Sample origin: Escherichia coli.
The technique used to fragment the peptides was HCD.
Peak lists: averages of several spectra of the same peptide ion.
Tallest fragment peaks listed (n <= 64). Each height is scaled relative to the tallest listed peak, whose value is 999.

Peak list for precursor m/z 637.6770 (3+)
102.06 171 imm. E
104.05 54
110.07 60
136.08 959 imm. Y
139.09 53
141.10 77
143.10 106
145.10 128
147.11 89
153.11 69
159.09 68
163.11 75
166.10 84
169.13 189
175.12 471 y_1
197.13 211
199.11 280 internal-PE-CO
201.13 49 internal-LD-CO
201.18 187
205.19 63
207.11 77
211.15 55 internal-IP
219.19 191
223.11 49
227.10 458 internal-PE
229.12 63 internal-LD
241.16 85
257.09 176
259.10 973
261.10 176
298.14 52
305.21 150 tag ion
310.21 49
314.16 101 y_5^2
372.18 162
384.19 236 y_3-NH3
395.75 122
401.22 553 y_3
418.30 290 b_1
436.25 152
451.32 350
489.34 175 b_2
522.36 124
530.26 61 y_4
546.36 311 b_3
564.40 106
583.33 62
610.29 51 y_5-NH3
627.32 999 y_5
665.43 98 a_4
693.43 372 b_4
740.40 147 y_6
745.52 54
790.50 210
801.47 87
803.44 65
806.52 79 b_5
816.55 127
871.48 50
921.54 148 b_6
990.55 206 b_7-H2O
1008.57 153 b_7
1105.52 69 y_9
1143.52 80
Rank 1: (itraq8)-LAGFLDSYIPEPER, probability 99%
Modified residues: an iTRAQ 8-plex tag on the N-terminus
Chemical formula: C81[13C]7H135N20[15N]O26
Share of listed intensity explained: 57%
Cleavages seen: 12 of 13